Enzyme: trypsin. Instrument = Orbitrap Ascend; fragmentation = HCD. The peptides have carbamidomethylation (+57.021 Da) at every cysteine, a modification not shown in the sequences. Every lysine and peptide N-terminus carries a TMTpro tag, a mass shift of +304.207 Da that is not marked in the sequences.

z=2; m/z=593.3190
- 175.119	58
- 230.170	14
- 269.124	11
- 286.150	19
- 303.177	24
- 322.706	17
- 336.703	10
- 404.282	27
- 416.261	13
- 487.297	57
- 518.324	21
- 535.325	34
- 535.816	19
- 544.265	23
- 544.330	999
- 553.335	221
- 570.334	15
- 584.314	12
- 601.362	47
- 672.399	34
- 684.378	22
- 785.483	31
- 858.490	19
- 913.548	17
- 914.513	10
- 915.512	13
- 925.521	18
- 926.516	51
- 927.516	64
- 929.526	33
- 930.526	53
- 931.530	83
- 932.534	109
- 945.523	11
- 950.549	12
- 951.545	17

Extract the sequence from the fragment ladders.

With a charge of 2+, the precursor at m/z 593.3190 amounts to 1184.623 Da as a neutral molecule.

y ions, from the C-terminus, starting at water plus a proton (19.018):
y1 175.119: +156.101 = R
y2 303.177: +128.058 = Q
y3 416.261: +113.084 = L/I
y4 487.297: +71.036 = A
Gap between the last y ion and the whole peptide (MH+): 698.33 = an unassigned stretch

For the b series, read from the N-terminus and start from a proton (1.007):
b1 404.282: +403.275 = V with the terminal +304.21
b2 518.324: +114.042 = N

Given the precursor mass, the b ion at 518.324 and the y ion at 487.297 break bonds that are 181.02 apart: T(+79.97)

The peptide assignment is VNT(+79.97)ALQR, for which the calculated mass is 1184.624 Da. Caveat: nothing in these steps tells L from I.

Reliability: confident
Marked peaks: y1 at 175.12, y2 at 303.18, y3 at 416.26, y4 at 487.30, b1 at 404.28, b2 at 518.32, y2-NH3 at 286.15, y5-H3PO4 at 570.33, y6-H3PO4 at 684.38, b3-H3PO4 at 601.36, b4-H3PO4 at 672.40, b5-H3PO4 at 785.48, b6-H3PO4 at 913.55, precursor-H3PO4^2 at 544.33, precursor-H2O^2 at 584.31